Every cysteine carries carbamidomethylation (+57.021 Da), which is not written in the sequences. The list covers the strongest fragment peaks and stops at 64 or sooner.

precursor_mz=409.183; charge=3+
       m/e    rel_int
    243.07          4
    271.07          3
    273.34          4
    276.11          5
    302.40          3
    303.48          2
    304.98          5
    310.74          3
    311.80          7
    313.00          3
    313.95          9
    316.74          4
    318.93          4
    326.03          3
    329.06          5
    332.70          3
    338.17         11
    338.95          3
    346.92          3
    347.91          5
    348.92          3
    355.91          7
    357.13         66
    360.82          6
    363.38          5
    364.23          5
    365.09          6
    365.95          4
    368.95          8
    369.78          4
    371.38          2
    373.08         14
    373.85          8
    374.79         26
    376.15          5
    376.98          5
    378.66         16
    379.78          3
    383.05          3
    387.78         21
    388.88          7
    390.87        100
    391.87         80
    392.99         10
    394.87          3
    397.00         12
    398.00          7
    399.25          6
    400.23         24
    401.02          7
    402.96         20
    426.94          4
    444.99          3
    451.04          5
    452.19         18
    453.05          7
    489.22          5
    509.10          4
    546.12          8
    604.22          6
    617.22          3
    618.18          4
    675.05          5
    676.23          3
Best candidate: RGCGDEVNYR - 0.90
Mods: only the fixed ones
Elemental formula: C48H76N18O18S
Calculated mass: 1224.5306 Da
Share of listed intensity explained: 22%
Bond coverage: 3 of 9
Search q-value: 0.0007
Protein: EF-hand domain-containing protein (PMACD_LOCUS4461, A0A821Q344)
Measured neutral mass: 1224.527 Da
Order not fixed by the main ion series: R1-D5, E6-V7, Y9-R10
Interpreted peaks: 338.17 (y2); 452.19 (y3); 546.12 (b5); 387.78 (b7 2+); 357.13 (b3-NH3); 378.66 (b7-H2O 2+); 453.05 (y3 13C)

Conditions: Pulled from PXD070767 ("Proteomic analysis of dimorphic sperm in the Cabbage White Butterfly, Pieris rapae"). Biological source: Pieris rapae rapae. Digested with trypsin. Which instrument and fragmentation? Orbitrap Fusion Lumos and CID. Fragment masses are of low resolution, good to about 0.5 m/z.